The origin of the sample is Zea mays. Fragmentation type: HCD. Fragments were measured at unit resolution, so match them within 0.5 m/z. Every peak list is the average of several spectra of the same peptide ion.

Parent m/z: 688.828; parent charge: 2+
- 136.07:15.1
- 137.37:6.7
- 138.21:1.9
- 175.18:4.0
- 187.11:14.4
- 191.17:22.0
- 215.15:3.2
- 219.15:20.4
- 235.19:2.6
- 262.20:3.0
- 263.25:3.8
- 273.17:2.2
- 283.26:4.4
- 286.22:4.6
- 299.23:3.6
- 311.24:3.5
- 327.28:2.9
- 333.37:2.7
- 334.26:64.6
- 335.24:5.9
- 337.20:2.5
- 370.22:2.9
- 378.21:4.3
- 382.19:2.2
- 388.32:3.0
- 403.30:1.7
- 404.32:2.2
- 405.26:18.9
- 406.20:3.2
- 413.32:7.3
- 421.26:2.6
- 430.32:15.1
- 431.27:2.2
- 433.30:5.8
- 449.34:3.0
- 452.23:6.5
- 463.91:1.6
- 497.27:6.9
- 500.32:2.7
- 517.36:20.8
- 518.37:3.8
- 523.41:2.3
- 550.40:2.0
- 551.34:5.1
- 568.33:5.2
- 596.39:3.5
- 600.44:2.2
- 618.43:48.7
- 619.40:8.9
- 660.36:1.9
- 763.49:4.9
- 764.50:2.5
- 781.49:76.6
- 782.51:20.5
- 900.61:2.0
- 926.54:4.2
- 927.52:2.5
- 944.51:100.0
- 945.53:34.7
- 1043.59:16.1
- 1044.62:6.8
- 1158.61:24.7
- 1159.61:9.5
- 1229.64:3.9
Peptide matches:
#1 FADVYYTSPTGR, confident, 99%
Modifications: none | Molecular formula: C63H89N15O20 | Theoretical neutral mass: 1375.6408 Da | Intensity explained: 82% | Backbone bonds with an ion: 10 of 11 | Order not shown by the fragments: T10-G11
Marked peaks:
136.07,immonium Y
175.18,y1+
191.17,a2+
215.15,y2-NH3+
219.15,b2+
333.37,y3+
334.26,b3+
405.26,a4+
413.32,y4-NH3+
430.32,y4+
431.27,y4+ M+1
433.30,b4+
500.32,y5-NH3+
517.36,y5+
518.37,y5+ M+1
568.33,a5+
596.39,b5+
600.44,y6-H2O+
618.43,y6+
619.40,y6+ M+1
763.49,y7-H2O+
781.49,y7+
782.51,y7+ M+1
926.54,y8-H2O+
944.51,y8+
945.53,y8+ M+1
1043.59,y9+
1158.61,y10+
1159.61,y10+ M+1
1229.64,y11+